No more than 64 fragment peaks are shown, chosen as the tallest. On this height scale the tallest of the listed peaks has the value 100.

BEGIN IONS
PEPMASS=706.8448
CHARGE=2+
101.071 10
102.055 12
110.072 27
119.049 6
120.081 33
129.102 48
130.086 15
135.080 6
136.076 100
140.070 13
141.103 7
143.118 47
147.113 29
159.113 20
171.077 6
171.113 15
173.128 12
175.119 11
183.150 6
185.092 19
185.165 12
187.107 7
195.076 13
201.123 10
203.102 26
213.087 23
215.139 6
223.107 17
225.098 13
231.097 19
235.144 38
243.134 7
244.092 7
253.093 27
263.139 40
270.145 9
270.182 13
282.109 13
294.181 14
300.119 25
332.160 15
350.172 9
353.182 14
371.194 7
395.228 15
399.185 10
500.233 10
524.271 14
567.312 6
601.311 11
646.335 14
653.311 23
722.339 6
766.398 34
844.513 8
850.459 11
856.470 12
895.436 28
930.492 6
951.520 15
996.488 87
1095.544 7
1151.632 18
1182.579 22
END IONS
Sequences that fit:
1. ETSVTEIEETFK [confident]
Modified residues: none
Precursor error: +2.3 ppm
Cleavages seen: 9 of 11
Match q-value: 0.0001
Measured neutral mass: 1411.675 Da
Order not shown by the fragments: E1-T2, S3-V4
Fragment annotation:
147.113  y1
294.181  y2
395.228  y3
524.271  y4
653.311  y5
766.398  y6
895.436  y7
996.488  y8
1182.579  y10
231.097  b2
129.102  y1-H2O
130.086  y1-NH3
213.087  b2-H2O
300.119  b3-H2O
399.185  b4-H2O
500.233  b5-H2O
102.055  a1
203.102  a2
120.081  imm(F)

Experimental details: This sample is of Danio rerio origin. Recorded for this sample: material: larval heads. Protease: trypsin. Instrument = Q Exactive. Where isotope peaks gave a fragment's charge, it was converted to its singly charged m/z.